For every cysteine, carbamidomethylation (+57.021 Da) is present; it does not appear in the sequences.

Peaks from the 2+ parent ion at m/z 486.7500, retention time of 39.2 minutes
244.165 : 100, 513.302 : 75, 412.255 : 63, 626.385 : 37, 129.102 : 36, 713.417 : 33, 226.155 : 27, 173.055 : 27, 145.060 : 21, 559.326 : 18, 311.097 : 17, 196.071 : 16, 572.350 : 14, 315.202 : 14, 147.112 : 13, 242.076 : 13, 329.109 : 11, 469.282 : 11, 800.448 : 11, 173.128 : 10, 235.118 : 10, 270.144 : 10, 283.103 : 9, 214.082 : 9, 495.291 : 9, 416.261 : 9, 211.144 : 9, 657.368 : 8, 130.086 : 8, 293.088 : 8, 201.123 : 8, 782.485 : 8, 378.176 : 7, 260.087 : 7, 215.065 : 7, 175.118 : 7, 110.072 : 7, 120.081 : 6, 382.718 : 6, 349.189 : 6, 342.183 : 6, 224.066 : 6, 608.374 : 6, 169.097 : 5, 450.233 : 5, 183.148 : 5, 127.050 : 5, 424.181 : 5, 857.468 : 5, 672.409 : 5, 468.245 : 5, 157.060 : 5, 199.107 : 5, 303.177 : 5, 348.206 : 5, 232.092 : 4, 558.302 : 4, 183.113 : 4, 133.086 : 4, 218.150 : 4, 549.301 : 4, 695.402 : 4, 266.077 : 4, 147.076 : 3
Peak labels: 129.102 y(1)-H2O+, 130.086 y(1)-NH3+, 145.060 a(2)+, 147.112 y(1)+, 169.097 internal PA, 173.055 b(2)+, 173.128 internal SI-CO, 183.113 internal SI-H2O, 199.107 internal TP, 201.123 internal SI, 226.155 y(2)-H2O+, 232.092 a(3)+, 242.076 b(3)-H2O+, 244.165 y(2)+, 260.087 b(3)+, 270.144 internal TPA, 315.202 y(3)+, 329.109 b(4)-H2O+, 348.206 y(7)-H2O++, 412.255 y(4)+, 495.291 y(5)-H2O+, 513.302 y(5)+, 608.374 y(6)-H2O+, 626.385 y(6)+, 695.402 y(7)-H2O+, 713.417 y(7)+, 800.448 y(8)+, 857.468 y(9)+
Peptide: N[Deamidated]GSSITPAPK
Match probability: 99%
Other contenders: none in contention
Modified residues: deamidation on N1
Chemical formula: C41H69N11O16
Monoisotopic mass: 971.4924 Da
Precursor mass error: -7.1 ppm
Share of listed intensity explained: 68%
Order not fixed by the main ion series: none

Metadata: The sample analysed here came from Homo sapiens. Fragmentation technique: HCD.